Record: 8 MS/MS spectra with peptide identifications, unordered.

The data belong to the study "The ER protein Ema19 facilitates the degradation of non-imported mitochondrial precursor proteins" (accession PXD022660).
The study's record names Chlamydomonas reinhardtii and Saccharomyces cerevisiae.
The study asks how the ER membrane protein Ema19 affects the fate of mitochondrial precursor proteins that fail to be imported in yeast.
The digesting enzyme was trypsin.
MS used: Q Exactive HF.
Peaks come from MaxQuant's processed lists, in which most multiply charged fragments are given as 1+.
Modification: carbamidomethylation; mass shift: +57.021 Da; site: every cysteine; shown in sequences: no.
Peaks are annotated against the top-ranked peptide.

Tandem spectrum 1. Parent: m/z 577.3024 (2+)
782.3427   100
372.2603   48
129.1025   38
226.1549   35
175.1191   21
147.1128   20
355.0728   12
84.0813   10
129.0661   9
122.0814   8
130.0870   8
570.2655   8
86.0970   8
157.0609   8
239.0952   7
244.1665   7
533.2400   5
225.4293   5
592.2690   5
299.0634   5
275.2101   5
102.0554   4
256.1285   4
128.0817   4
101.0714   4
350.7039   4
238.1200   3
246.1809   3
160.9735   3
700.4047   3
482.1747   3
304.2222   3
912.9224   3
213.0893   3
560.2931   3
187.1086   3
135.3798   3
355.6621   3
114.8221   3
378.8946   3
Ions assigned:
147.1128: y1
275.2101: y2
372.2603: y3
570.2655: b5
782.3427: b7
129.1025: y1-H2O
130.0870: y1-NH3
226.1549: int(PK)
84.0813: K-NH3 immonium
102.0554: E immonium
Best candidate: (+42.01)-ANRGEPDPKK, probability 0.90

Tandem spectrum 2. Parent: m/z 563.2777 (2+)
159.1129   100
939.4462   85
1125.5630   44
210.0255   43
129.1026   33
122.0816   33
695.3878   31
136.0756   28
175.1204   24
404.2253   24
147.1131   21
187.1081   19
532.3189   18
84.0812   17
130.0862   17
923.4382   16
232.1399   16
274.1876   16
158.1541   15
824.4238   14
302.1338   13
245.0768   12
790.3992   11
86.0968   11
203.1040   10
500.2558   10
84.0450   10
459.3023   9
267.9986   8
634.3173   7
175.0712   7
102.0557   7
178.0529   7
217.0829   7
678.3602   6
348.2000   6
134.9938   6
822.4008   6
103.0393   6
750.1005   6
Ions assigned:
175.1204: y1
404.2253: y3
532.3189: y4
695.3878: y5
348.2000: y5 2+
824.4238: y6
939.4462: y7
187.1081: b2
302.1338: b3
678.3602: y5-NH3
159.1129: a2
217.0829: int(DE-CO)
245.0768: int(DE)
84.0450: E-H2O immonium
84.0812: K-NH3 immonium
102.0557: E immonium
136.0756: Y immonium
Best candidate: SVDEYKTQR, probability 0.99

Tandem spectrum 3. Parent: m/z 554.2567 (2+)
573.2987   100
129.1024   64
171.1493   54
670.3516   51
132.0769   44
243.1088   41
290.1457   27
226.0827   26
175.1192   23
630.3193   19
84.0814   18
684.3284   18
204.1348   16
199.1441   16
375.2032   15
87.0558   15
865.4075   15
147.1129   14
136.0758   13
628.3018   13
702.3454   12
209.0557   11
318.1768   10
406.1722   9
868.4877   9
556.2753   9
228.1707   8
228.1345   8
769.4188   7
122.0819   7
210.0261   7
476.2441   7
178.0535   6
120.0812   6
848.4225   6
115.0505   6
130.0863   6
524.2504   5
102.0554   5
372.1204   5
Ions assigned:
147.1129: y1
204.1348: y2
318.1768: y3
476.2441: y5
573.2987: y6
702.3454: y7
865.4075: y8
243.1088: b2
406.1722: b3
129.1024: y1-H2O
130.0863: y1-NH3
556.2753: y6-NH3
684.3284: y7-H2O
226.0827: b2-NH3
87.0558: a1
84.0814: K-NH3 immonium
102.0554: E immonium
136.0758: Y immonium
Best candidate: NQYEPGTNGK, probability 0.99

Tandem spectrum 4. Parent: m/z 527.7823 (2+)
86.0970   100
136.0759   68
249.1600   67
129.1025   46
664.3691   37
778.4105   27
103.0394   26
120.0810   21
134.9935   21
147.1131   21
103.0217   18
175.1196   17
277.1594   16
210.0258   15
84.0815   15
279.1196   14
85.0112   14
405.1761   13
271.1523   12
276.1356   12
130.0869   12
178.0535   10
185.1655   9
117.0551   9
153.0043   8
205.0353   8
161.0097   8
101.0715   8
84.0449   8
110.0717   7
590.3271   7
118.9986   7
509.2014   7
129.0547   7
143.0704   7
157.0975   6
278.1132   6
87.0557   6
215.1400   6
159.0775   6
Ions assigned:
147.1131: y1
664.3691: y6
778.4105: y7
277.1594: b2
129.1025: y1-H2O
130.0869: y1-NH3
249.1600: a2
278.1132: int(YN)
405.1761: int(PSGY)
84.0815: K-NH3 immonium
86.0970: L/I immonium
87.0557: N immonium
136.0759: Y immonium
Best candidate: LYNPSGYIK, probability 0.90

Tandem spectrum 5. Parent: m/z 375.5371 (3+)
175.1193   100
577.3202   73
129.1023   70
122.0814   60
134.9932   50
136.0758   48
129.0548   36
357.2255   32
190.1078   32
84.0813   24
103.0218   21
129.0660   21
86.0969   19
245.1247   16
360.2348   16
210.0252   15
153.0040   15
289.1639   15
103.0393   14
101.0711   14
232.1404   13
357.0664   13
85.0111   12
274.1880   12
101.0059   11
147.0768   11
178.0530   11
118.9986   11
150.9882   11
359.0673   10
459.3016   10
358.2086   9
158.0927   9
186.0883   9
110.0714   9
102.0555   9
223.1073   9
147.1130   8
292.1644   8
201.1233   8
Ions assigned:
175.1193: y1
577.3202: y5
289.1639: y5 2+
129.0660: b2
186.0883: b3
101.0711: a2
158.0927: a3
84.0813: K-NH3 immonium
110.0714: H immonium
136.0758: Y immonium
Best candidate: AGGAYKPPHAR, probability 0.90

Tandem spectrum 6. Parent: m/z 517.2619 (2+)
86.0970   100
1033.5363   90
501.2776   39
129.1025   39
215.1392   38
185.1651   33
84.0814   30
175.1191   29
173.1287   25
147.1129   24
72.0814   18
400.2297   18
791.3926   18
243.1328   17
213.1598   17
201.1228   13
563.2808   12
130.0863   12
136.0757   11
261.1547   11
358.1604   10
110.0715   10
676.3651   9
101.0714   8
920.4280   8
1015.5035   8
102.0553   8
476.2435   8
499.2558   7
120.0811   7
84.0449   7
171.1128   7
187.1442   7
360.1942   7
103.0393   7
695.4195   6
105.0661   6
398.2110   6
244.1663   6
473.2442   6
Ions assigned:
147.1129: y1
261.1547: y2
476.2435: y4
563.2808: y5
676.3651: y6
791.3926: y7
920.4280: y8
243.1328: b2
358.1604: b3
129.1025: y1-H2O
130.0863: y1-NH3
215.1392: a2
84.0449: E-H2O immonium
84.0814: K-NH3 immonium
86.0970: L/I immonium
101.0714: Q immonium
102.0553: E immonium
Best candidate: IEDLSSQNK, probability 0.99

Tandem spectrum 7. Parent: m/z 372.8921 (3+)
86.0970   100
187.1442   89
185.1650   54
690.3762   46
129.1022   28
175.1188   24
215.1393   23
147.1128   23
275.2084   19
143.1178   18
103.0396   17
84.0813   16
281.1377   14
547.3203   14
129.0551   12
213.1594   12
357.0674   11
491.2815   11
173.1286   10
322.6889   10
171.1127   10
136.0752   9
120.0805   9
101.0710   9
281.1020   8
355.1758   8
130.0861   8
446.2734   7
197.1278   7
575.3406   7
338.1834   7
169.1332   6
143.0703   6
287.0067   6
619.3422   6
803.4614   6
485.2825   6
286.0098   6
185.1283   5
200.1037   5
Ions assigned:
147.1128: y1
275.2084: y2
491.2815: y4
619.3422: y5
690.3762: y6
803.4614: y7
213.1594: b2
129.1022: y1-H2O
130.0861: y1-NH3
185.1650: a2
185.1283: int(LA)
187.1442: int(TL-CO)
197.1278: int(TL-H2O)
200.1037: int(AQ)
215.1393: int(TL)
84.0813: K-NH3 immonium
86.0970: L/I immonium
101.0710: Q immonium
Best candidate: LVTLAQTDKK, probability 0.99

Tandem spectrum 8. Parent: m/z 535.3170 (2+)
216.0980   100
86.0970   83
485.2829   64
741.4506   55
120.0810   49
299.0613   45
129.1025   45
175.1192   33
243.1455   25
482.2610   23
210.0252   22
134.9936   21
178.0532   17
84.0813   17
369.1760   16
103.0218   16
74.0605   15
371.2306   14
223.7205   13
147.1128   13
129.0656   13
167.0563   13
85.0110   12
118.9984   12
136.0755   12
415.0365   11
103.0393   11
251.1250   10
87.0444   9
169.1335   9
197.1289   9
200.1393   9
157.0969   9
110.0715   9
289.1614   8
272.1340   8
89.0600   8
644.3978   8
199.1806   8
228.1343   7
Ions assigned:
147.1128: y1
644.3978: y6
741.4506: y7
371.2306: y7 2+
216.0980: b2
129.1025: y1-H2O
74.0605: a1
369.1760: int(PVGD)
482.2610: int(PVGDI)
84.0813: K-NH3 immonium
86.0970: L/I immonium
Best candidate: TNLPVGDIIK, probability 0.90